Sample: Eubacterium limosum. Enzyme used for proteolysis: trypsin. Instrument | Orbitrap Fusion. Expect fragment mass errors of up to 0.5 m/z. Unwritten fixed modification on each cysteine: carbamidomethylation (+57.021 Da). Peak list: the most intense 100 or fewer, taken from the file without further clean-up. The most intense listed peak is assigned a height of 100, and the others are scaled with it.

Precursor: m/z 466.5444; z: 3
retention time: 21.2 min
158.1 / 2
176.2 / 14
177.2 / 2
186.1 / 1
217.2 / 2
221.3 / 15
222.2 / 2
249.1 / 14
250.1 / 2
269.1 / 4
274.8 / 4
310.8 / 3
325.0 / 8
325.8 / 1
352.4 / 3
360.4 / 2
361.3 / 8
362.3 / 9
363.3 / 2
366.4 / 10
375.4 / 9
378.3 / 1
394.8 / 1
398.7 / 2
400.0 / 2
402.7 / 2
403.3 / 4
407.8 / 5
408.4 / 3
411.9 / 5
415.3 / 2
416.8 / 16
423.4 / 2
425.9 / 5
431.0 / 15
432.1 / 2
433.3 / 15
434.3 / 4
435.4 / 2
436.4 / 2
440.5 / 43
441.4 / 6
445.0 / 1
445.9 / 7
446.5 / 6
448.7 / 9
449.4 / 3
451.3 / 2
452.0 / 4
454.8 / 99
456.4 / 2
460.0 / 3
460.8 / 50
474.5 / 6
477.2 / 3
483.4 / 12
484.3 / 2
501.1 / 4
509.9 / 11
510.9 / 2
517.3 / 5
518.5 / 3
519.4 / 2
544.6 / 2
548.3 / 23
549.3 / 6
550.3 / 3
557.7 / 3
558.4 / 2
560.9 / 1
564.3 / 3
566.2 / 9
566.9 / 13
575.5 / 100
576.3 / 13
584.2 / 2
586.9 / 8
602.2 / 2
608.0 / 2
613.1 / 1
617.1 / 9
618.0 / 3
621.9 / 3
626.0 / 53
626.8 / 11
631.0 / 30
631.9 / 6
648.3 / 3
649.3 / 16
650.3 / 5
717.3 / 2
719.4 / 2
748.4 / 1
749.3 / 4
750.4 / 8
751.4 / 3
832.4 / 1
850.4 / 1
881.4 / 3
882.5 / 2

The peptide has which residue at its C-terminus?
Lysine [K].

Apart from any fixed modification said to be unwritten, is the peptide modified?
Negative.

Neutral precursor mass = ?
Mass (neutral) 1396.611 Da, computed as (m/z − 1.00728) × 3.

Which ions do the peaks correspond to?
362.3 -> y3, 433.3 -> y4, 548.3 -> y5, 649.3 -> y6, 750.4 -> y7, 881.4 -> y8, 575.5 -> y10++, 626.0 -> y11++, 249.1 -> b2, 517.3 -> b4, 648.3 -> b5, 749.3 -> b6, 375.4 -> b6++, 483.4 -> b8++, 415.3 -> y4-H2O, 566.2 -> y10-H2O++, 366.4 -> b6-H2O++, 416.8 -> b7-H2O++, 509.9 -> y9++ or b9-H2O++, 460.8 -> parent-H2O+++, 363.3 -> y3 iso1, 434.3 -> y4 iso1, 549.3 -> y5 iso1, 650.3 -> y6 iso1, 751.4 -> y7 iso1, 882.5 -> y8 iso1

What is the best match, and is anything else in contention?
FTMHMTTDASQK [0.99]

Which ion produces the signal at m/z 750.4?
m/z 750.4 = y7; the last 7 residues (TTDASQK), charge 1+.

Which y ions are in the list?
y3, y4, y5, y6, y7, y8, y10 and y11.

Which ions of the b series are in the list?
b2, b4, b5, b6 and b8.

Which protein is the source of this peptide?
OsmC family protein (B2M23_19670, A0AAC9QXY7), residues 103 to 114 (shared; other genes: 1).